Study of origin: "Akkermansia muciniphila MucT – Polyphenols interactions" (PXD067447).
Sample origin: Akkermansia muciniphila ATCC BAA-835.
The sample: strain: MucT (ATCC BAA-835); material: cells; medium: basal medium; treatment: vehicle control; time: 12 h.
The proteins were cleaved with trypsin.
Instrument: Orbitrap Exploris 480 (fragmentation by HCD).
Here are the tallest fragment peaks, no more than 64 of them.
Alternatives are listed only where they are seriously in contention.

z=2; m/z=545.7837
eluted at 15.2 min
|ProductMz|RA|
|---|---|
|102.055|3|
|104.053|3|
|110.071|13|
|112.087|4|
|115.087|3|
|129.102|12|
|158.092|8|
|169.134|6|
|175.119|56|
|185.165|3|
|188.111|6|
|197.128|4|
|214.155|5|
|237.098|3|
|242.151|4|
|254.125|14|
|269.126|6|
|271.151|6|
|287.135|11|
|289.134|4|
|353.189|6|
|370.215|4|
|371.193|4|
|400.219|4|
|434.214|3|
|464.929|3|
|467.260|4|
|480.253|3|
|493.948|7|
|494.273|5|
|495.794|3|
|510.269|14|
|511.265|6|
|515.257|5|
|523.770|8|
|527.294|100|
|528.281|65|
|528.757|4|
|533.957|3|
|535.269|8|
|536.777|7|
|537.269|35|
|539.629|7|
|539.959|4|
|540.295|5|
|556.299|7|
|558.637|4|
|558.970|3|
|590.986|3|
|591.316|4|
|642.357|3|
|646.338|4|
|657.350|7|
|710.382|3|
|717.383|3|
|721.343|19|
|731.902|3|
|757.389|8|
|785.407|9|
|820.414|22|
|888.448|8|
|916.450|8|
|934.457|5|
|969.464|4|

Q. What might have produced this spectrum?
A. NRVWTQMR
Est. probability: 99%

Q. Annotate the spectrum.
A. imm(M) 104.053; imm(R-NH3) 112.087; y1-NH3 158.092; y1 175.119; b2-NH3 254.125; b2 271.151; y2-NH3 289.134; b3-NH3 353.189; b3 370.215; y3 434.214; y7-NH3^2 480.253; y4 535.269; parent-H2O^2 536.777; parent-NH3^2 537.269; b4 556.299; b5 657.350; y5 721.343; b6 785.407; y6 820.414; a7 888.448; b7 916.450

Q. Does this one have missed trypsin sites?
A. 1 (after R2).

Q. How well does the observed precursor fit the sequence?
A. Computed m/z 545.7824, giving +2.4 ppm error.

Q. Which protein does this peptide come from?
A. L-fuculokinase (fucK, B2UN37), residues 404 to 411.

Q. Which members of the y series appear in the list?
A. y1, y3, y4, y5 and y6.